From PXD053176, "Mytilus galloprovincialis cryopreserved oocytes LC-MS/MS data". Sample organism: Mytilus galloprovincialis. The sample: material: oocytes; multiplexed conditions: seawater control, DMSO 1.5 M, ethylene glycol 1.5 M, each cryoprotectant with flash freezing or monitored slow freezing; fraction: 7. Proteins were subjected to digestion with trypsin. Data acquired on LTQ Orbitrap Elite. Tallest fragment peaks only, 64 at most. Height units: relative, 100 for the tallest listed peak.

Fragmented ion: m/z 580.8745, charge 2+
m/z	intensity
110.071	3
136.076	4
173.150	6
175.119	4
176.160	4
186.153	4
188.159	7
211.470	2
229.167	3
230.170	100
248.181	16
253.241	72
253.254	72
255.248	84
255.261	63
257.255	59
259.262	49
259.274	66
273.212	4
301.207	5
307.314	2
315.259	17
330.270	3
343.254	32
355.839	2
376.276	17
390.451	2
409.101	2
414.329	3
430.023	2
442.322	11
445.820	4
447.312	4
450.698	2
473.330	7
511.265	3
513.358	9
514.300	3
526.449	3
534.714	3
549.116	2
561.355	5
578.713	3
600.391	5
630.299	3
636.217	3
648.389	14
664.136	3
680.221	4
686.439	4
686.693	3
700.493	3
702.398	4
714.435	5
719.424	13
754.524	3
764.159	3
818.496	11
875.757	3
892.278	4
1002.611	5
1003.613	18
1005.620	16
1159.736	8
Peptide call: (tmt)-IVASNAK(tmt), 99%
Calculated mass: 1159.7331 Da
Backbone bonds with an ion: 6 of 6
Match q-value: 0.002
Residues the ladder does not order: none
Annotation:
110.071	3	?
136.076	4	?
173.150	6	?
175.119	4	?
176.160	4	?
186.153	4	?
188.159	7	?
211.470	2	?
229.167	3	?
230.170	100	cleaved tag
248.181	16	?
253.241	72	?
253.254	72	?
255.248	84	?
255.261	63	?
257.255	59	?
259.262	49	?
259.274	66	?
273.212	4	?
301.207	5	?
307.314	2	?
315.259	17	a1
330.270	3	?
343.254	32	b1
355.839	2	?
376.276	17	y1
390.451	2	?
409.101	2	?
414.329	3	a2
430.023	2	?
442.322	11	b2
445.820	4	?
447.312	4	y2
450.698	2	?
473.330	7	?
511.265	3	?
513.358	9	b3
514.300	3	?
526.449	3	?
534.714	3	?
549.116	2	?
561.355	5	y3
578.713	3	?
600.391	5	b4
630.299	3	?
636.217	3	?
648.389	14	y4
664.136	3	?
680.221	4	?
686.439	4	a5
686.693	3	?
700.493	3	?
702.398	4	y5-NH3
714.435	5	b5
719.424	13	y5
754.524	3	?
764.159	3	?
818.496	11	y6
875.757	3	?
892.278	4	?
1002.611	5	?
1003.613	18	?
1005.620	16	?
1159.736	8	?